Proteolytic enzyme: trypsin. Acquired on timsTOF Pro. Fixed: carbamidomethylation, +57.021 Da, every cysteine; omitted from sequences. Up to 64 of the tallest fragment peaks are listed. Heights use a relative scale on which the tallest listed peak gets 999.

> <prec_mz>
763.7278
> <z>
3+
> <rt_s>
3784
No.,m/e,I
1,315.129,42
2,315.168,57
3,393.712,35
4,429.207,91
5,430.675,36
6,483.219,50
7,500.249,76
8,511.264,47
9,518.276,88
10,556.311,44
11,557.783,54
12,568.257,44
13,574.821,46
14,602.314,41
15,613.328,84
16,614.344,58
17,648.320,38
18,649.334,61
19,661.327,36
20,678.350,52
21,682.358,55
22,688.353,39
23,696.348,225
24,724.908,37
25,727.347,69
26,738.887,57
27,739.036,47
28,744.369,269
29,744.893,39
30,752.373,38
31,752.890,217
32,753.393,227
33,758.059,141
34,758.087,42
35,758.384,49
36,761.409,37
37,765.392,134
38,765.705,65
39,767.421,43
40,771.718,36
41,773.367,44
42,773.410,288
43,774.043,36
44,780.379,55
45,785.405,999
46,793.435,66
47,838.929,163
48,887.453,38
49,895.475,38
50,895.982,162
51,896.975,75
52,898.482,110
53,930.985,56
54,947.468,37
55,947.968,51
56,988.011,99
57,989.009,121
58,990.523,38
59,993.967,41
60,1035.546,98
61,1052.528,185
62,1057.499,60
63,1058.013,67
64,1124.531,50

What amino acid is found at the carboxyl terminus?
Arginine [R].

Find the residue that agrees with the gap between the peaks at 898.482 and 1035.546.
The gap comes to 137.064. The residue that fits is histidine (H), residue mass 137.059.

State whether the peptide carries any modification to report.
No, none to report.

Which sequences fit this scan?
GKENALMPNWLHLPVGYHGR
Confidence: 99%

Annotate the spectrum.
785.405: y7, 773.410: y13²⁺, 744.369: b7, 753.393: b13²⁺ M+1, 696.348: b12²⁺, 752.890: b13²⁺, 1052.528: y18²⁺, 838.929: y14²⁺, 758.059: p-NH3³⁺, 898.482: y8, 988.011: y17²⁺, 1035.546: y9, 429.207: b4, 518.276: y9²⁺, 613.328: b6, 500.249: b5, 727.347: b7-NH3, 315.168: b3, 930.985: y16²⁺, 483.219: b5-NH3, 1124.531: b10-NH3, 511.264: PNWL internal, 574.821: y10²⁺, 315.129: ENA internal, 688.353: y6, 895.475: y15²⁺, 761.409: PNWLHL internal

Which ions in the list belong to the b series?
b3, b4, b5, b6, b7, b12 and b13.

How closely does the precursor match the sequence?
Theoretical m/z 763.7285; mass error -0.9 ppm.

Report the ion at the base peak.
The ion y7 accounts for m/z 785.405: the last 7 residues (PVGYHGR), charge 1+.

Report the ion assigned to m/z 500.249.
You are looking at b5 at m/z 500.249, which corresponds to the first 5 residues (GKENA), charge 1+.